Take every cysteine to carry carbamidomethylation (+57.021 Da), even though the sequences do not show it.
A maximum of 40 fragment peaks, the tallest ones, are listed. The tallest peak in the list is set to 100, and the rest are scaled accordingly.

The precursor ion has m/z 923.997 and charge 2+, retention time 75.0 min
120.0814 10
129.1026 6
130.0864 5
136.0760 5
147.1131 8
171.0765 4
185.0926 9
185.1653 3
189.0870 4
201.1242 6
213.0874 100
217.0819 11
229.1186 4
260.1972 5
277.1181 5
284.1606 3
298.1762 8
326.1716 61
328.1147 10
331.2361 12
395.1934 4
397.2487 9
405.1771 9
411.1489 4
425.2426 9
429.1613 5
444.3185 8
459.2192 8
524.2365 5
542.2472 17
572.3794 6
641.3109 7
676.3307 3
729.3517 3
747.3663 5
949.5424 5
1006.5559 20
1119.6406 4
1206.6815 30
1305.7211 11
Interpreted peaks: 147.1131 [y1 +K] | 260.1972 [y2 +L] | 331.2361 [y3 +A] | 444.3185 [y4 +I] | 572.3794 [y5 +Q] | 949.5424 [y8 +TFE] | 1006.5559 [y9 +G] | 1119.6406 [y10 +L] | 1206.6815 [y11 +S] | 217.0819 [b2 +TD] | 429.1613 [b4 +PD] | 542.2472 [b5 +L] | 641.3109 [b6 +V] | 129.1026 [y1-H2O] | 130.0864 [y1-NH3] | 411.1489 [b4-H2O] | 524.2365 [b5-H2O] | 189.0870 [a2] | 326.1716 [internal-PDL] | 328.1147 [internal-DPD] | 405.1771 [internal-FEQ] | 425.2426 [internal-PDLV] | 120.0814 [Imm-F]
Sequence: TDPDLVSLGTFEQIALK
Certainty: 99%
Modifications: none | Formula: C83H135N19O28 | Theoretical neutral mass: 1845.9724 Da | Matched intensity: 57% | Backbone bonds with an ion: 12 of 16 | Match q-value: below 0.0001 | Measured neutral mass: 1845.979 Da | Residues whose order the peaks leave open: T1-D2, P3-D4, T10-E12

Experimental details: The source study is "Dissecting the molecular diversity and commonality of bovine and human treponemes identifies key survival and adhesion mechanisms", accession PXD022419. Experimental condition: material: cell pellet. For digestion, trypsin was used. For these measurements the instrument was Q Exactive.